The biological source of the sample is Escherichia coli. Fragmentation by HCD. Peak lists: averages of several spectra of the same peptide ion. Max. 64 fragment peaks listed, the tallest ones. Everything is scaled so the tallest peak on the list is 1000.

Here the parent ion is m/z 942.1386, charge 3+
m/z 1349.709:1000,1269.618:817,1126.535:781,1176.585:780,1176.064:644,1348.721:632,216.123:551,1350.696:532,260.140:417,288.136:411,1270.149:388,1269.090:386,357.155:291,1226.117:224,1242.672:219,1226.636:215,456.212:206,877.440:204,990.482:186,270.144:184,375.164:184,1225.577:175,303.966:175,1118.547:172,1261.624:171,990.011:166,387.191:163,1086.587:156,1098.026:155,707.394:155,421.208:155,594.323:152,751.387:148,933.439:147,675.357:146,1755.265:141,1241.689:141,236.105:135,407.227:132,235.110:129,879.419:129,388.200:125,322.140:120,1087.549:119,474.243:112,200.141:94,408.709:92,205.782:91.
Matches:
* TWSVVGSEIIHDREEQVAEIWNAR - 0.90
Molecular formula: C124H190N36O40
Theoretical neutral mass: 2823.3940 Da
Explained intensity: 40%
Protein match: LPS-assembly protein LptD (lptD, P31554)
Position in protein: 179-202
Taxon: Escherichia coli
What each peak is: a2+ 260.14, b2+ 288.14, b3-H2O+ 357.16, b3+ 375.16, y7-H2O++ 421.21, b4-H2O+ 456.21, b4+ 474.24, y15++ 933.44, y16++ 990.01, y9+ 1086.59, y18++ 1098.03, y19++ 1126.54, y20++ 1176.06, y20++ isotope 1176.59, y21++ 1225.58, y22++ 1269.09